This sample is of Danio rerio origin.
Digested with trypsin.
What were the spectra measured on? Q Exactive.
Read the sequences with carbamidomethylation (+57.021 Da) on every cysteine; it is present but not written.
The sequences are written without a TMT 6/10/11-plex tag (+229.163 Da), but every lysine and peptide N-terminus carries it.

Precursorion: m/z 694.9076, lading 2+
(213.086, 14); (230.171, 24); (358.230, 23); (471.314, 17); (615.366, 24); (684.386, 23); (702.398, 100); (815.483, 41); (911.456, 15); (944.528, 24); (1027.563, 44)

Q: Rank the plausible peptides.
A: GALSGSLETVIL
Confidence in the match: 0.99
Lower-ranked matches: none found

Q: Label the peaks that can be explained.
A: cleaved tag = 230.171, b2 = 358.230, b3 = 471.314, b5 = 615.366, b6-H2O = 684.386, b6 = 702.398, b7 = 815.483, b8 = 944.528, b9-H2O = 1027.563

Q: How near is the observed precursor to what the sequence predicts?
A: Compared with the calculated m/z (694.9135), the error amounts to -8.6 ppm.

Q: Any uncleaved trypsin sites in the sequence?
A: None were missed.